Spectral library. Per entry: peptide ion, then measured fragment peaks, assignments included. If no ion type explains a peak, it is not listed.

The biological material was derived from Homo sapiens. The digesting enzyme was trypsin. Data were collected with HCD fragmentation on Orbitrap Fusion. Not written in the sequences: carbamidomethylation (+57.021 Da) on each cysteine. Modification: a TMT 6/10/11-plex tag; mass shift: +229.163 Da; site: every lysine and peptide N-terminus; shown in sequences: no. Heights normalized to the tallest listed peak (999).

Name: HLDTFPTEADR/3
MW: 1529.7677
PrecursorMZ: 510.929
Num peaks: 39
120.081 467 immonium F
158.092 19 y1-NH3
171.113 46 PT-CO internal
175.119 196 y1
181.097 16 y3++
184.118 15 b1++
199.108 37 PT internal
230.170 64 whole tag
240.660 25 b2++
273.119 19 y2-NH3
290.146 14 y2
298.174 362 b3++
310.140 21 PTE-H2O internal
328.150 22 PTE internal
339.235 32 a1
339.692 303 b4-H2O++
344.156 20 y3-NH3
344.667 232 y6++
348.697 179 b4++
361.183 107 y3
367.229 285 b1
422.232 16 b5++
472.215 19 y4-H2O
480.314 97 b2
490.226 159 y4
514.214 26 PTEAD internal
573.263 22 y5-H2O
591.274 384 y5
595.341 404 b3
668.394 46 a4
670.317 119 y6-H2O
678.379 198 b4-H2O
688.327 999 y6
696.388 394 b4
815.463 106 a5
825.448 40 b5-H2O
835.396 44 y7
843.458 106 b5
936.443 24 y8
Match confidence: 99%

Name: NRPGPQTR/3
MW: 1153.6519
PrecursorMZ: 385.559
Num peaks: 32
112.087 220 immonium R-NH3
155.082 65 PG internal
158.092 178 y1-NH3
175.119 513 y1
226.119 113 PQ internal
230.170 208 whole tag
242.629 58 y4-NH3++
250.661 308 b2++
251.143 167 y4++
259.140 66 y2-NH3
276.167 158 y2
290.674 82 b3-NH3++
316.218 74 a1
327.698 302 b4++
328.180 155 y6++
344.213 299 b1
376.225 90 b5++
387.198 130 y3-NH3
397.717 70 y7-NH3++
404.225 255 y3
406.231 56 y7++
440.254 229 b6++
481.774 67 b7-H2O++
483.288 999 b2-NH3
484.252 102 y4-NH3
501.278 942 y4
541.272 97 y5-NH3
558.300 737 y5
637.363 406 b4-NH3
638.321 54 y6-NH3
655.353 963 y6
794.430 57 y7-NH3
Match confidence: 99%

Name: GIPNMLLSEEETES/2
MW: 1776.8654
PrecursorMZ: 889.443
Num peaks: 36
102.055 105 immonium E
104.053 105 immonium M
203.102 123 ET-CO internal
212.103 48 PN internal
213.087 140 ET-H2O internal
217.082 290 y2-H2O
230.170 204 whole tag
231.097 249 ET internal
241.082 142 EE-H2O internal
259.092 156 EE internal
287.191 107 b1
318.129 81 y3-H2O
328.113 46 SEE-H2O internal
336.140 59 y3
342.129 139 EET-H2O internal
343.143 45 PNM internal
346.124 150 SEE internal
360.140 41 EET internal
372.281 158 a2
400.275 553 b2
459.207 44 LSEE internal
475.167 54 SEEE internal
611.372 399 b4
714.418 128 a5
742.412 966 b5
827.503 143 a6
855.496 999 b6
940.581 67 a7
968.580 682 b7
1037.595 74 b8-H2O
1055.613 244 b8
1156.660 53 a9
1166.646 71 b9-H2O
1184.653 215 b9
1313.699 160 b10
1442.735 102 b11
Match confidence: 99%